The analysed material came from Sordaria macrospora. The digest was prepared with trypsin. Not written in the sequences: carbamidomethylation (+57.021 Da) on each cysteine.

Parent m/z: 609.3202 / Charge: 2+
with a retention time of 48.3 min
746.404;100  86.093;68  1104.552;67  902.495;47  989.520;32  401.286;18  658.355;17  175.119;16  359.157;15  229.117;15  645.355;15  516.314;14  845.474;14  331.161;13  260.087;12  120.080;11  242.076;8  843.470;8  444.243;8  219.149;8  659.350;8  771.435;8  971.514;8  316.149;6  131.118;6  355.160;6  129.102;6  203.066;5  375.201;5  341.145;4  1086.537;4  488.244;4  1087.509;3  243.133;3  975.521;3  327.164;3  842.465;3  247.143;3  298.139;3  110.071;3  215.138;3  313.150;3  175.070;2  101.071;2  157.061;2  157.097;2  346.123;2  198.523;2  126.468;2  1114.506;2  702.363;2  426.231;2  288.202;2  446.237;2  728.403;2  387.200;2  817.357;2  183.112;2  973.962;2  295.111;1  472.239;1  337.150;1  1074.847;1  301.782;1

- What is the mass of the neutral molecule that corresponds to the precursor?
  1216.626 Da, i.e. (m/z − 1.00728) × 2.

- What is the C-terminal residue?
  Arginine (R).

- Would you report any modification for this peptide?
  No modifications to list.

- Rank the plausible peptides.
  IDDKTLDEIR (0.99)

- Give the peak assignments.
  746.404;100[y6]  86.093;68[?]  1104.552;67[y9]  902.495;47[?]  989.520;32[y8]  401.286;18[?]  658.355;17[?]  175.119;16[y1]  359.157;15[DDK internal]  229.117;15[b2]  645.355;15[y5]  516.314;14[?]  845.474;14[?]  331.161;13[?]  260.087;12[?]  120.080;11[?]  242.076;8[?]  843.470;8[?]  444.243;8[a4]  219.149;8[?]  659.350;8[?]  771.435;8[?]  971.514;8[y8-H2O]  316.149;6[a3]  131.118;6[?]  355.160;6[?]  129.102;6[?]  203.066;5[?]  375.201;5[?]  341.145;4[?]  1086.537;4[y9-H2O]  488.244;4[?]  1087.509;3[?]  243.133;3[EI internal]  975.521;3[?]  327.164;3[?]  842.465;3[?]  247.143;3[?]  298.139;3[?]  110.071;3[?]  215.138;3[TL internal]  313.150;3[?]  175.070;2[?]  101.071;2[?]  157.061;2[?]  157.097;2[?]  346.123;2[?]  198.523;2[?]  126.468;2[?]  1114.506;2[?]  702.363;2[?]  426.231;2[?]  288.202;2[y2]  446.237;2[?]  728.403;2[?]  387.200;2[?]  817.357;2[?]  183.112;2[?]  973.962;2[?]  295.111;1[?]  472.239;1[b4]  337.150;1[?]  1074.847;1[?]  301.782;1[?]
Probably mixed in: FVQALGITPDR, 2+, precursor 608.84. Ions: b2 247.143, b3 375.201, y3 387.200, b4 446.237, y4 488.244, y6 658.355, y7 771.435